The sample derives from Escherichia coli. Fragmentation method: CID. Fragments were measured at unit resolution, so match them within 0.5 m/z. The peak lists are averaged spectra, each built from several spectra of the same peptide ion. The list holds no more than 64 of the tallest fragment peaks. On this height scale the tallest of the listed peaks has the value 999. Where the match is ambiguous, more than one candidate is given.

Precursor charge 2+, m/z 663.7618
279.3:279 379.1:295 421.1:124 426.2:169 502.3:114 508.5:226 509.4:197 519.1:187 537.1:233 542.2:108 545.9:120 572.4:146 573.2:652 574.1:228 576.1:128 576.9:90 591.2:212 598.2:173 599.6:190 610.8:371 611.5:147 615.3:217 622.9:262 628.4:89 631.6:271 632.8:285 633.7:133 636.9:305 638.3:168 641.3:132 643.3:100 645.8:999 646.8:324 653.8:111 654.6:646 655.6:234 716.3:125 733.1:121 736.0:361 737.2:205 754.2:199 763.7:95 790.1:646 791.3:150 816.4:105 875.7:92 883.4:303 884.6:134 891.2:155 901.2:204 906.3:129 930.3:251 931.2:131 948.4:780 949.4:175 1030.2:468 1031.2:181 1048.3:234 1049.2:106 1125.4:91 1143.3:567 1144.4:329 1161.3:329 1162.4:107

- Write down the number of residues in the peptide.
  11 residues long.

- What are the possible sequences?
  NTYGTGC(+57.02)FM(+15.99)LM(+15.99)
Estimated confidence: very high, 99%

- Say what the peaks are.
  y2 (279.3), b3 (379.1), y3 (426.2), b5-H2O (519.1), b5 (537.1), y4 (573.2), y4 iso1 (574.1), b6-H2O (576.1), prec-H2O²⁺ (654.6), y5 (733.1), b7 (754.2), y6 (790.1), y7 (891.2), b8 (901.2), y8-H2O (930.3), y8-H2O iso1 (931.2), y8 (948.4), y8 iso1 (949.4), b9 (1048.3), b9 iso1 (1049.2), b10-H2O (1143.3), b10-H2O iso1 (1144.4), b10 (1161.3), b10 iso1 (1162.4)

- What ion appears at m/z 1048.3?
  The ion at m/z 1048.3 is b9, corresponding to the first 9 residues (NTYGTGCFM), charge 1+.

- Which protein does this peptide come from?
  Glycerol kinase (glpK, P0A6F3), residues 264 to 274.

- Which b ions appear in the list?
  b3, b5, b7, b8, b9 and b10.

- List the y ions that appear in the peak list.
  y2, y3, y4, y5, y6, y7 and y8.